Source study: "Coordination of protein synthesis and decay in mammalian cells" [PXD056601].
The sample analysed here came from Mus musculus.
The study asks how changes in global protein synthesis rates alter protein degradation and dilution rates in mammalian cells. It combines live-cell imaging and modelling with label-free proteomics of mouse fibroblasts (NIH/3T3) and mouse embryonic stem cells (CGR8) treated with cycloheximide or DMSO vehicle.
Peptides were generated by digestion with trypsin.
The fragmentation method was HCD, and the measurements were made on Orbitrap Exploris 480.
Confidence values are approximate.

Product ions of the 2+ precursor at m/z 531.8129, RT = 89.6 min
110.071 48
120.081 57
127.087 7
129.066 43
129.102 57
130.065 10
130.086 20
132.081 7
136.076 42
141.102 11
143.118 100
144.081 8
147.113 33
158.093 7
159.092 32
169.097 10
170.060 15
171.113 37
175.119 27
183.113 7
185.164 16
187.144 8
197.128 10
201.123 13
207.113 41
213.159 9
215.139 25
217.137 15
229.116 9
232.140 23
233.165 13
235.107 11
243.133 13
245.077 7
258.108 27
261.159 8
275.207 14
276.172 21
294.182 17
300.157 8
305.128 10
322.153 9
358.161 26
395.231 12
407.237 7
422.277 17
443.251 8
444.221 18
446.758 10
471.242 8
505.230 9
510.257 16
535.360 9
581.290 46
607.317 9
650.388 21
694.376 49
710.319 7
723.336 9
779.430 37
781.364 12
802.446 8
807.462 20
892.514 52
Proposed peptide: AVLEDIFKK
Assignment confidence: high
PTMs: none
Monoisotopic mass: 1061.6121 Da
Intensity explained: 41%
Bonds covered: 7 of 8
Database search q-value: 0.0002
Protein: Peptidyl-prolyl cis-trans isomerase FKBP7 (Fkbp7, O54998)
Location: 188-196
Peak annotations:
  147.113 y1
  275.207 y2
  422.277 y3
  535.360 y4
  650.388 y5
  779.430 y6
  892.514 y7
  446.758 y7(2+)
  171.113 b2
  129.102 y1-18
  130.086 y1-17
  395.231 b4-18
  510.257 b5-18
  143.118 a2
  358.161 int. LED
  471.242 int. LEDI
  505.230 int. EDIF
  120.081 imm(F)
Probable second peptide in the scan: GAEILADTFK (2+), giving b2 129.066, b3 258.108, y2 294.182, y5 581.290, y6 694.376, y7 807.462